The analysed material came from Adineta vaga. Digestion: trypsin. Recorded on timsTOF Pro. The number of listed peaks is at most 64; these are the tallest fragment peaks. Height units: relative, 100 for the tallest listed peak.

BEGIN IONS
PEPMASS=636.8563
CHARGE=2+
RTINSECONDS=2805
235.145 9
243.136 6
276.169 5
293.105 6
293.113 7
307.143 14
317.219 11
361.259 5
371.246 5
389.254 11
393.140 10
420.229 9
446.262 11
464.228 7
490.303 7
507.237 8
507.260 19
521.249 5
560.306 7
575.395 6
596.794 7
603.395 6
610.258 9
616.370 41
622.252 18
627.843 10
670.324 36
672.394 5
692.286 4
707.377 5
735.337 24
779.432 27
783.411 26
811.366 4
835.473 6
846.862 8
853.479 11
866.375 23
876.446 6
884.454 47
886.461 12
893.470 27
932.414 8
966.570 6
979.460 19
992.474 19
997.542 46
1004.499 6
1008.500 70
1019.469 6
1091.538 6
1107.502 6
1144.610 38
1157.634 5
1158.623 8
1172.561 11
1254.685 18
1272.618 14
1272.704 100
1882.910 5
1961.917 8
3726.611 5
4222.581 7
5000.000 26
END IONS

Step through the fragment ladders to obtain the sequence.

The uncharged mass of the precursor at m/z 636.8563 (2+) is 1271.698 Da.

We read the y series from the C-terminus, starting from water plus a proton (19.018):
y2 307.143: +288.125 = tentatively C(+57.02) + K, order unknown
y3 420.229: +113.086 = L/I
y4 507.260: +87.031 = S
y5 670.324: +163.064 = Y
y6 783.411: +113.087 = L/I
y7 884.454: +101.043 = T
y8 997.542: +113.088 = L/I
y9 1144.610: +147.068 = F
Intact peptide (MH+) less the final y ion: 128.10 = K

b ions, from the N-terminus, starting at a proton (1.007):
b2 276.169: +275.162 = tentatively F + K, order unknown
b3 389.254: +113.085 = L/I
b4 490.303: +101.049 = T
b5 603.395: +113.092 = L/I
b7 853.479: +250.084 = tentatively S + Y, order unknown
b8 966.570: +113.091 = L/I
How far from the last b ion to MH+ minus water? 288.12 = tentatively C(+57.02) + K, order unknown

Result: KFLTLYSL(288.125 Da), incomplete where a mass is shown. L is written for L/I.

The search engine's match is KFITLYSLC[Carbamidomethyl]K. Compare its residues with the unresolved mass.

288.125: C[Carbamidomethyl]K, 288.126 by calculation
The whole peptide comes to 1271.695 Da, against 1271.698 measured.

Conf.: confident, 99%
Marked peaks: 1272.70 is precursor; 884.45 is y7; 997.54 is y8; 1144.61 is y9; 670.32 is y5; 783.41 is y6; 507.26 is y4; 307.14 is y2; 389.25 is b3; 853.48 is b7; 627.84 is precursor-H2O++; 420.23 is y3; 490.30 is b4; 603.40 is b5; 835.47 is b7-H2O; 966.57 is b8; 575.40 is a5; 371.25 is b3-H2O; 361.26 is a3; 276.17 is b2
Apparently also in the isolation window: VYDNYGLEGLK/2 at m/z 635.82, with 317.22 is y3; 446.26 is y4; 616.37 is y6; 779.43 is y7; 893.47 is y8; 1008.50 is y9